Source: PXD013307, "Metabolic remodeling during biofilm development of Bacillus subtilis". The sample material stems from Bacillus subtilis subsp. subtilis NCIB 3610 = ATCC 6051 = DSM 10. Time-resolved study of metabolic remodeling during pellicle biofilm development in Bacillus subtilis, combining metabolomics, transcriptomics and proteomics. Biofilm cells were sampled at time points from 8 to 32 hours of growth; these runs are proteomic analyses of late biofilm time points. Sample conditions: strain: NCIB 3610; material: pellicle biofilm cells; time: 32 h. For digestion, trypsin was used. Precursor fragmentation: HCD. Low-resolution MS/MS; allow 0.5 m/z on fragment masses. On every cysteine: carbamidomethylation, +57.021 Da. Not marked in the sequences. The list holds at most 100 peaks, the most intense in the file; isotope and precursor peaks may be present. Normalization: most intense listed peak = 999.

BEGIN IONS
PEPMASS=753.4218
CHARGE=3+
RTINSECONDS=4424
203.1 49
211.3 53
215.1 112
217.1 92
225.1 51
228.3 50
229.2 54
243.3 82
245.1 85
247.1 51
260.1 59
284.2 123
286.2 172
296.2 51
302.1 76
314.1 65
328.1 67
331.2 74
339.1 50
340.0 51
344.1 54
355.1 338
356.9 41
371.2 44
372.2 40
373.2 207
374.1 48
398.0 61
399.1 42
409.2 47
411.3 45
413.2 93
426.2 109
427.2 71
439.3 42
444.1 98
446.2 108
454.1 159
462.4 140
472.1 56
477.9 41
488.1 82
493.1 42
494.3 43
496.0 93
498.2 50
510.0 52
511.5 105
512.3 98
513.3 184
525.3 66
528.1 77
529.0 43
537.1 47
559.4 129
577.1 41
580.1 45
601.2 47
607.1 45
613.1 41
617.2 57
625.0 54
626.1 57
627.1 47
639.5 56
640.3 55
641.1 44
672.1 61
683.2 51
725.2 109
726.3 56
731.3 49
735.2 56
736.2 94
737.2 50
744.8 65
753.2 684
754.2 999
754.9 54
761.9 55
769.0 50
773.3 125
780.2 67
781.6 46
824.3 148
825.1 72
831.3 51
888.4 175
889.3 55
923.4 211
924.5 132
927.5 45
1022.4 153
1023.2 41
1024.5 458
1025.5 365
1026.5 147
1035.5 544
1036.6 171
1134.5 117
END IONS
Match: VPNADIDVVVVIPFYEVLTR
Estimated confidence: 90%
Lower-ranked matches: n/a
Mods: none | Matched intensity: 18% | Cleavages seen: 7 of 19 | Neutral mass: 2257.244 Da
Ion assignments: 780.2 y6; 927.5 y7; 1024.5 y8; 725.2 b7; 824.3 b8; 923.4 b9; 1022.4 b10; 371.2 y3-H2O; 726.3 b7 isotope; 825.1 b8 isotope; 924.5 b9 isotope; 1025.5 y8 isotope